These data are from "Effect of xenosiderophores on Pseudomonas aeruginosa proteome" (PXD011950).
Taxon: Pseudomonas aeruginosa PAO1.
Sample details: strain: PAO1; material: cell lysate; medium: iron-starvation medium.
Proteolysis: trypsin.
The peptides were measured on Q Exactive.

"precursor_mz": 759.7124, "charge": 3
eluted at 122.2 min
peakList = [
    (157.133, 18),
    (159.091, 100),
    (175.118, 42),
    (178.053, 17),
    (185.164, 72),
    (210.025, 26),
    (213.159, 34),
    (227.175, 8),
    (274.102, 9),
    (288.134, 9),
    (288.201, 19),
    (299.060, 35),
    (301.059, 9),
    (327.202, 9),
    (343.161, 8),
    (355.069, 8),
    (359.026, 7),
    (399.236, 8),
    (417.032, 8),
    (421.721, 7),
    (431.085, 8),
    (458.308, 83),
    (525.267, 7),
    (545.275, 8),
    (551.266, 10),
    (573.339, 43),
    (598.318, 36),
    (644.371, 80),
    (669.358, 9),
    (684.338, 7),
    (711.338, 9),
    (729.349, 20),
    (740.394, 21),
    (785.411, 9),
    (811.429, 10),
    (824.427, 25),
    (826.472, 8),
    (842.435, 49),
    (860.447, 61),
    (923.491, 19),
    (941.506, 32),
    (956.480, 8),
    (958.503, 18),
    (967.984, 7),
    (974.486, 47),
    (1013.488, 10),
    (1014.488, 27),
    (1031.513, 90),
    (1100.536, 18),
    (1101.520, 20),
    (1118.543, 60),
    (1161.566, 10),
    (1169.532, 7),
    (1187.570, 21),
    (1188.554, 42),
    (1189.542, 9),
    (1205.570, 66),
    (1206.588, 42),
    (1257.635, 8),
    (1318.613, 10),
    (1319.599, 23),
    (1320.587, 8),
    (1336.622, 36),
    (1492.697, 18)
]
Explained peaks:
mz,ion
175.118,y1 +R
288.201,y2 +L
458.308,y4 +GL
573.339,y5 +D
644.371,y6 +A
860.447,y8 +TD
974.486,y9 +N
1031.513,y10 +G
1118.543,y11 +S
1205.570,y12 +S
1336.622,y13 +M
1492.697,y15 +GV
213.159,b2 +VL
399.236,b3 +W
785.411,b7
842.435,b8 +G
941.506,b9 +V
421.721,y8-H2O++
956.480,y9-H2O
1013.488,y10-H2O
1014.488,y10-NH3
1100.536,y11-H2O
1101.520,y11-NH3
551.266,y11-NH3++
1187.570,y12-H2O
1188.554,y12-NH3
1318.613,y13-H2O
1319.599,y13-NH3
824.427,b8-H2O
923.491,b9-H2O
185.164,a2
227.175,internal LL
274.102,internal TDG
288.134,internal WT
327.202,internal GLGV
343.161,internal DGLG
159.091,imm. W
Proposed peptides:
#1 VLWTDGLGVMSSGNTDADGLLR (99%)
Calculated mass: 2276.1107 Da; Bond coverage: 15 of 21; Protein match: Alpha-2-macroglobulin homolog (PA4489, Q9HVT2); Protein positions: 275-296; Order taken from the database: V1-L2, T4-L7, T15-D16, G19-L20